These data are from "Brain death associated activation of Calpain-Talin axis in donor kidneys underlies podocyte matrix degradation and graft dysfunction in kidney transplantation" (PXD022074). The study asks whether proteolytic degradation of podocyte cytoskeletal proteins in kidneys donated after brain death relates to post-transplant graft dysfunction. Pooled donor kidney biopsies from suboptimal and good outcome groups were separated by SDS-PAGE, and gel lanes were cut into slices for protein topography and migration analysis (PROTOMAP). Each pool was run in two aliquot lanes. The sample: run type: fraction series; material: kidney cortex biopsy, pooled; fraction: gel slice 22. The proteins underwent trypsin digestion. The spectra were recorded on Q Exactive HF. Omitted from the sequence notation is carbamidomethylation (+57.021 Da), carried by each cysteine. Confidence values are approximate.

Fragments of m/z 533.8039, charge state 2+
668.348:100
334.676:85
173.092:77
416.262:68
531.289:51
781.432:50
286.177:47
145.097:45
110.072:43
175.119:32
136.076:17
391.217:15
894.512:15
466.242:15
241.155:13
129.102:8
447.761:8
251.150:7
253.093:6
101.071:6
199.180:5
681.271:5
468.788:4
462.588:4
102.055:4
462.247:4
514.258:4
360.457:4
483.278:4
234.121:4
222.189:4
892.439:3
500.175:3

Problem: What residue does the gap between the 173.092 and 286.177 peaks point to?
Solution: The residue matching the gap of 113.085 is leucine or isoleucine (L/I), residue mass 113.084.

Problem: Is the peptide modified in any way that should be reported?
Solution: The answer is no.

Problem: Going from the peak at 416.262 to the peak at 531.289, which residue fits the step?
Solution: The spacing comes out at 115.027. That corresponds to aspartate (D), residue mass 115.027.

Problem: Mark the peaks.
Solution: 668.348 [y6+], 334.676 [y6++], 173.092 [b2+], 416.262 [y4+], 531.289 [y5+], 781.432 [y7+], 286.177 [b3+], 145.097 [a2+], 110.072 [imm. H], 175.119 [y1+], 391.217 [y7++], 894.512 [y8+], 447.761 [y8++], 251.150 [int(IH)], 253.093 [int(HD)], 514.258 [y5-NH3+], 483.278 [y9++]

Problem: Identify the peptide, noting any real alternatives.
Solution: TALIHDGLAR
Est. probability: 99%
Competing matches: none

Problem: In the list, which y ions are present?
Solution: y1, y4, y5, y6, y7, y8 and y9.

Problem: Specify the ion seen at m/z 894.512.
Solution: m/z 894.512 is labelled y8+, which refers to the last 8 residues (LIHDGLAR), charge 1+.

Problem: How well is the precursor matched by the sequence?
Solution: m/z calculated: 533.8038. Resulting error: +0.1 ppm.